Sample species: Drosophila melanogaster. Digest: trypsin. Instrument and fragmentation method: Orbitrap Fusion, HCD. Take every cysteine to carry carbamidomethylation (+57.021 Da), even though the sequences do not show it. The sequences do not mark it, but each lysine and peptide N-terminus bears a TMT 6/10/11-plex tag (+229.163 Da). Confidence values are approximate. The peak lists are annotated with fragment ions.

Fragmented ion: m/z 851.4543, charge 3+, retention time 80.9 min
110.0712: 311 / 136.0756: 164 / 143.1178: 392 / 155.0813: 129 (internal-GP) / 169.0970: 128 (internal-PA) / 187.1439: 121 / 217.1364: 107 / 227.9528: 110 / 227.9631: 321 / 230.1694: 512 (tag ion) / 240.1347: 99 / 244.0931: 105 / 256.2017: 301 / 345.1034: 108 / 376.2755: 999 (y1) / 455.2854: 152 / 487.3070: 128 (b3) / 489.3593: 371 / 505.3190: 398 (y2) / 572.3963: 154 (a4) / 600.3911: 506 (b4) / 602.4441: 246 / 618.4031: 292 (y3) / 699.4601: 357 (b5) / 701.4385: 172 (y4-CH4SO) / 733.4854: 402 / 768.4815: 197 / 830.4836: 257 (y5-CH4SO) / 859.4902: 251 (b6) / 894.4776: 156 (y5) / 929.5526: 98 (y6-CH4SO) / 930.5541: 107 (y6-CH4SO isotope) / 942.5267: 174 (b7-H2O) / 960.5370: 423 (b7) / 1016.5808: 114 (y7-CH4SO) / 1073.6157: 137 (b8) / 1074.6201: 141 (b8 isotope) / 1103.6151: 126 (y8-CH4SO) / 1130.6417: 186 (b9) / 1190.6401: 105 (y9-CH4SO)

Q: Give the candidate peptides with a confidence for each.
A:
  LSGIVCTIGPASSSVEM(ox)LEK - high

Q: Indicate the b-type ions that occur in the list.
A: b3, b4, b5, b6, b7, b8 and b9.

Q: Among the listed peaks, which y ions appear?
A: y1, y2, y3 and y5.

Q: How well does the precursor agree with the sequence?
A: The theoretical m/z is 851.4620, which gives an error of -9.1 ppm.